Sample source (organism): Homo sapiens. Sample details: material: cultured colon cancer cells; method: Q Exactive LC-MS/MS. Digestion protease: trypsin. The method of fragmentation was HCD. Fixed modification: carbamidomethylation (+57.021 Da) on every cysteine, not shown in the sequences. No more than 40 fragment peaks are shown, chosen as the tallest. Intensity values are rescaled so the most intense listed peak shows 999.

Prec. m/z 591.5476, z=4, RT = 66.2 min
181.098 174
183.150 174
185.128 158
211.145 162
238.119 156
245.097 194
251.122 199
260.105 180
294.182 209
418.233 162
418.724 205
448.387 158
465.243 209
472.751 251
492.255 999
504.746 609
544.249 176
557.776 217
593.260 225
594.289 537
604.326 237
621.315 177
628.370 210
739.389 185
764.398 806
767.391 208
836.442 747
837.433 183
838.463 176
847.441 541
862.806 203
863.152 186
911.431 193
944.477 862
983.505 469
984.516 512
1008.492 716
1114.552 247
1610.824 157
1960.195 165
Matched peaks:
294.18 y2+ +FK
465.24 y4+ +GN
594.29 y5+ +E
764.40 y7+ +GL
911.43 y8+ +M(+15.99)
1008.49 y9+ +P
504.75 y9++
836.44 b8+
418.72 b8++
983.51 b9+ +F
492.26 b9++
1114.55 b10+ +M
557.78 b10++
472.75 y9-CH4SO++
183.15 internal IP-CO
211.15 internal IP
245.10 internal PM(+15.99)
260.11 internal MQ
544.25 internal PM(+15.99)GLE
984.52 b9+ 13C
Peptide call: SKLNHNAAFMQIPM(+15.99)GLEGNFK, 90%
Modified residues: oxidation on M14; Calculated monoisotopic mass: 2362.1562 Da; Error: +2.1 ppm; Cleavages seen: 9 of 20; Protein match: Elongation factor G, mitochondrial (GFM1, Q96RP9); Order not shown by the fragments: S1-A8, Q11-I12, G15-L16, G18-N19, F20-K21